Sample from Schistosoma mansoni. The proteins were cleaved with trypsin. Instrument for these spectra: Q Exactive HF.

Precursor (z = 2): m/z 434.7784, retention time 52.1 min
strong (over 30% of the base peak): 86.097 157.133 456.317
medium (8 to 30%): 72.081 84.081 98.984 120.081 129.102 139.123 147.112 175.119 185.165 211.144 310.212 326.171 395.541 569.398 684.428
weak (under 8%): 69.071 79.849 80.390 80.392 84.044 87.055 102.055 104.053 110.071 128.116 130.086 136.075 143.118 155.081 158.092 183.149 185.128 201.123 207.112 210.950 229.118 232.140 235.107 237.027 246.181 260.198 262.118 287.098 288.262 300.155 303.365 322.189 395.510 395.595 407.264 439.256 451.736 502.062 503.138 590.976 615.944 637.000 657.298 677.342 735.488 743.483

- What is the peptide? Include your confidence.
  {"AIDIPLVK": "very strong, 99%"}

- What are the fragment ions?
  * 86.097 = Imm-L/I
* 157.133 = a2
* 456.317 = y4
* 72.081 = Imm-V
* 684.428 = y6
* 211.144 = int. IP
* 129.102 = y1-H2O
* 310.212 = int. PLV
* 84.081 = Imm-K-NH3
* 326.171 = int. DIP
* 147.112 = y1
* 569.398 = y5
* 130.086 = y1-NH3
* 246.181 = y2
* 185.128 = b2
* 201.123 = int. ID-CO
* 183.149 = int. IP-CO
* 439.256 = int. IDIP
* 300.155 = b3
* 229.118 = int. ID

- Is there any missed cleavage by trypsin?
  No, none.

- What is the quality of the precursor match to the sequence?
  A theoretical m/z of 434.7788 puts the error at -0.8 ppm.